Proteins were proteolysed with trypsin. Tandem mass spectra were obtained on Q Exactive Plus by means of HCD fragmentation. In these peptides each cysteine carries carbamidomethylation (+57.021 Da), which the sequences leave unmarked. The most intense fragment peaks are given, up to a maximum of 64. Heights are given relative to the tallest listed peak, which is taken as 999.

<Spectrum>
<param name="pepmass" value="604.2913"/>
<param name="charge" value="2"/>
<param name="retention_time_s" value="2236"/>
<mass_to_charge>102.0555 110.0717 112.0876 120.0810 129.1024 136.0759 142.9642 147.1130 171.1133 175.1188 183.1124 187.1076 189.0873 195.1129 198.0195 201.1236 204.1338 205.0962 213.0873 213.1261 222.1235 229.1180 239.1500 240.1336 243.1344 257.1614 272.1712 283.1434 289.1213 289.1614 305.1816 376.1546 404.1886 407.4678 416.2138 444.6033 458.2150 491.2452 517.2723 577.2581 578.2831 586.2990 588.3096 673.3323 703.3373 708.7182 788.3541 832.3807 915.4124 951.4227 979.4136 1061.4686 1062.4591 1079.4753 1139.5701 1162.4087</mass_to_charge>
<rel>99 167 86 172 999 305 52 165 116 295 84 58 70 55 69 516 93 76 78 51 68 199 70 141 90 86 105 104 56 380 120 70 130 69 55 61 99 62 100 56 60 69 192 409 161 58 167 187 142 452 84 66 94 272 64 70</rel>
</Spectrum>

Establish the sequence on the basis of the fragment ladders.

Precursor m/z = 604.2913, charge = 2+, neutral mass = 1206.568 Da.

The y series goes from the C-terminus, and its starting value is water plus a proton (19.018):
y1 175.1188: +156.1010 = R
y 586.2990: +411.1802 = a gap, not read here
y 673.3323: +87.0333 = S
y 788.3541: +115.0218 = D
y 951.4227: +163.0686 = Y
y 1079.4753: +128.0526 = Q
Last y ion to whole peptide (MH+): 128.10 = K

These singly charged ions give only part of the sequence: KQYDS(411.1802 Da)R.

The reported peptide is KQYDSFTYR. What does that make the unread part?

FTY weighs 411.179, for the gap of 411.1802.
The peptide's calculated mass is 1206.567 Da.

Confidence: 99%
What each peak is: {"imm R-NH3": 112.0876, "imm F": 120.0810, "imm Y": 136.0759, "y1": 175.1188, "b2-H2O": 239.1500, "b2-NH3": 240.1336, "b2": 257.1614, "y4": 586.2990, "y5": 673.3323, "y6": 788.3541, "y7": 951.4227, "y8-H2O": 1061.4686, "y8-NH3": 1062.4591, "y8": 1079.4753}
Likely interfering peptide: DIM[Oxidation]EDAIDNR (2+, m/z 604.27): b2 229.1180, y2 289.1614, b3 376.1546, y3 404.1886, y4 517.2723, y5 588.3096, y6 703.3373, y7 832.3807, y8 979.4136